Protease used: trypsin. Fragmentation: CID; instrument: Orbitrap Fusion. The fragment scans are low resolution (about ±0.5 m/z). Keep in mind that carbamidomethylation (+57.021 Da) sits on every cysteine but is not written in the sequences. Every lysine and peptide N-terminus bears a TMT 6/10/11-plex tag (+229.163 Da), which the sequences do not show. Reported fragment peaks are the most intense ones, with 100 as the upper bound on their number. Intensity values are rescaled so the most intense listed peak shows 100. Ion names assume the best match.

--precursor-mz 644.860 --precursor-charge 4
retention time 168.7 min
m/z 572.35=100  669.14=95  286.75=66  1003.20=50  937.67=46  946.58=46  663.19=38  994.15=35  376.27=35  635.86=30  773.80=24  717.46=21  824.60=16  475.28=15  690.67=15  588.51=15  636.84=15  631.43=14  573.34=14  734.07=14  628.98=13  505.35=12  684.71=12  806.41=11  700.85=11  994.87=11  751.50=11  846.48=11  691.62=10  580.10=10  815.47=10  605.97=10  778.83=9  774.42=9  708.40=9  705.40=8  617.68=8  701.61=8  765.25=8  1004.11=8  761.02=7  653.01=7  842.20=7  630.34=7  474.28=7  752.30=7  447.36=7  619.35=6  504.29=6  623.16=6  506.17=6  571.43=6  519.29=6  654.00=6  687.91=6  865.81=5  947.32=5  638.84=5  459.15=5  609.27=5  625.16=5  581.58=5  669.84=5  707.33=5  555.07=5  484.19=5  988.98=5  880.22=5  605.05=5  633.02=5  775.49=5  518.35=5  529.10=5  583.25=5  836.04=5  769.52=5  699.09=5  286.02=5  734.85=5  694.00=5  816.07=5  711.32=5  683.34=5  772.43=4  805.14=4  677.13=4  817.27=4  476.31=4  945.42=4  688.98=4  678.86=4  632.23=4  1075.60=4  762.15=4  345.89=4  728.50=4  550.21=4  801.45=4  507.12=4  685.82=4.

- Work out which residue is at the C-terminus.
  The residue is lysine (K).

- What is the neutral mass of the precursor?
  (m/z − 1.00728) × 4 = 2575.411 Da.

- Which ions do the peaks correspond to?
  - y1 +K, 376.27
- y2 +V, 475.28
- y3 +P, 572.35
- y3++, 286.75
- y10++, 700.85
- y11++ +T, 751.50
- b5, 846.48
- b7 +TQ, 1075.60
- b11++, 773.80
- b12++ +T, 824.60
- b14++ +ED, 946.58
- b15++ +I, 1003.20
- b10-H2O++, 708.40
- b14-H2O++, 937.67
- b15-H2O++, 994.15
- b4 or b10++, 717.46
- y12++ or b12-H2O++, 815.47
- y2 iso1, 476.31
- y3 iso1, 573.34

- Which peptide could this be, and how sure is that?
  * LFLNETQTQEITEDIPVK: almost certain

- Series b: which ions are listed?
  b5, b7, b11, b12, b14 and b15.

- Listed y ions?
  y1, y2, y3, y10 and y11.

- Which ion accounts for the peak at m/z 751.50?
  The signal at m/z 751.50 is annotated y11++: the last 11 residues (TQEITEDIPVK), charge 2+.